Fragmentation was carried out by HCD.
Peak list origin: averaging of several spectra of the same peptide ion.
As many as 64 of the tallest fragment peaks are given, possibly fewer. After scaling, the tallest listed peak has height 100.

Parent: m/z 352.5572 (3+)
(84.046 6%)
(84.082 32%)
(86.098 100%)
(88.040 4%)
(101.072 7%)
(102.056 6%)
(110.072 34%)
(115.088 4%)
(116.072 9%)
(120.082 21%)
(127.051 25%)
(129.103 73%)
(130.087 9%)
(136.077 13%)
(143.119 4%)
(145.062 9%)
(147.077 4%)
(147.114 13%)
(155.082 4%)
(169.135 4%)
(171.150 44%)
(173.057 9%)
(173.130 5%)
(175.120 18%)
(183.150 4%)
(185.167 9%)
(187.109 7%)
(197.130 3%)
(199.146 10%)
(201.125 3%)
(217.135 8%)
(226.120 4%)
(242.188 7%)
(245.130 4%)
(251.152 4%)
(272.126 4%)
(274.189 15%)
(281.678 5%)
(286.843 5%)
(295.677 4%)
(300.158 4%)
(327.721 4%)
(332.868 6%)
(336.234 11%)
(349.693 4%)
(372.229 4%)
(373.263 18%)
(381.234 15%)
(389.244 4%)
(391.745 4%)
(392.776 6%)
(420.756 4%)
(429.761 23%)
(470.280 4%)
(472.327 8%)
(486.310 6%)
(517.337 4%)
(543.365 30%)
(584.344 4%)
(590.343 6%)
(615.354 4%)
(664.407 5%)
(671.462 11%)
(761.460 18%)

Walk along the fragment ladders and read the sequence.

A precursor at m/z 352.5572 with charge 3+ means a neutral mass of 1054.650 Da.

y series from the C-terminal end, starting value H2O + H+ (19.018):
y1 175.120: +156.102 = R
y2 274.189: +99.069 = V
y3 373.263: +99.074 = V
y4 472.327: +99.064 = V
y5 543.365: +71.038 = A
y6 671.462: +128.097 = K
Last y ion to whole peptide (MH+): 384.20 = a stretch that the mass alone does not identify

b ladder, starting at 1.007 for a proton, read from the N-terminus:
b2 173.057: +172.050 = a gap (could be D + G, in either order)
b3 272.126: +99.069 = V
b 584.344: +312.218 = possibly R + R

b 272.126 plus y 671.462 differs from the neutral mass plus two protons by 113.08 = L/I

Putting the steps together: {172.050}VLKAVVVR. This is not a full sequence. L = Leu or Ile.

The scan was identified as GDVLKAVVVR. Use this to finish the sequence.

172.050 Da is GD, whose residues add up to 172.048.
Peptide mass: 1054.650 Da (calculated).

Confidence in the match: 0.99
Peak annotations: 84.082 [immonium K-NH3], 86.098 [immonium L/I], 88.040 [immonium D], 145.062 [a2], 173.057 [b2], 175.120 [y1], 272.126 [b3], 274.189 [y2], 327.721 [y6-NH3++], 336.234 [y6++], 373.263 [y3], 391.745 [b8++], 392.776 [y7++], 472.327 [y4], 543.365 [y5], 584.344 [b6], 671.462 [y6]